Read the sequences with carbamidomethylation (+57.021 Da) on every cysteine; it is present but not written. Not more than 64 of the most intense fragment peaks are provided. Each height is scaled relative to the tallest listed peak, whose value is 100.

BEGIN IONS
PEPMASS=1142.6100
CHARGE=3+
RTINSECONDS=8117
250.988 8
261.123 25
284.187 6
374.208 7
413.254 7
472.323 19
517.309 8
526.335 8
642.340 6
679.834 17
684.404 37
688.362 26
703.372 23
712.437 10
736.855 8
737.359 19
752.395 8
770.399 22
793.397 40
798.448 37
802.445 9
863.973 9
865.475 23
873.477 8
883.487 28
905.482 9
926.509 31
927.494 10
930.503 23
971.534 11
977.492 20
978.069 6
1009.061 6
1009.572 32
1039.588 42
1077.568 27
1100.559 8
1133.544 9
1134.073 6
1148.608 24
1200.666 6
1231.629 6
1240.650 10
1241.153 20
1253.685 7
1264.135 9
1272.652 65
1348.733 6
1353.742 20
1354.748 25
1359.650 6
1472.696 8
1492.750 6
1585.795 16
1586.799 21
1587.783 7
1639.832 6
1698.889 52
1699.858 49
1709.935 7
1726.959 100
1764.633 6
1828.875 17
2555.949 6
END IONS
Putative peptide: KGQVLSVCVEEENIIPYITNVLQNPDLALR picked at isotope +1
Match confidence: 90%
Modified residues: only the fixed ones; Chemical formula: C151H250N40O48S; Share of listed intensity explained: 55%; Cleavages seen: 15 of 29; Protein match: Clathrin heavy chain 1 (CLTC, Q00610); Position in protein: 321-350; Protein's organism: Homo sapiens; Neutral mass: 3424.808 Da (M+1 peak); Order not shown by the fragments: K1-V4, S6-V7, C8-V9, P16-I18, T19-V21, P25-D26, L27-R30
Fragment assignments:
472.32 → y(4)
684.40 → y(6)
798.45 → y(7)
926.51 → y(8)
1039.59 → y(9)
1353.74 → y(12)
1726.96 → y(15)
863.97 → y(15)^2+
413.25 → b(4)
526.34 → b(5)
712.44 → b(7)
971.53 → b(9)
1100.56 → b(10)
679.83 → b(12)^2+
1472.70 → b(13)
736.86 → b(13)^2+
1585.80 → b(14)
793.40 → b(14)^2+
1698.89 → b(15)
1709.94 → y(15)-NH3
1639.83 → y(29)-H2O^2+
1241.15 → b(22)-H2O^2+
261.12 → int(PY)
374.21 → int(IPY)
688.36 → int(PYITNV)
737.36 → b(13)^2+ iso1
1354.75 → y(12) iso1
1586.80 → b(14) iso1

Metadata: Sampled organism(s): Homo sapiens. Recorded for this sample: strain: K562; material: cultured cells; fraction: SCX fraction 4; method: Q Exactive, label-free. Protease: trypsin. The technique used to fragment the peptides was HCD.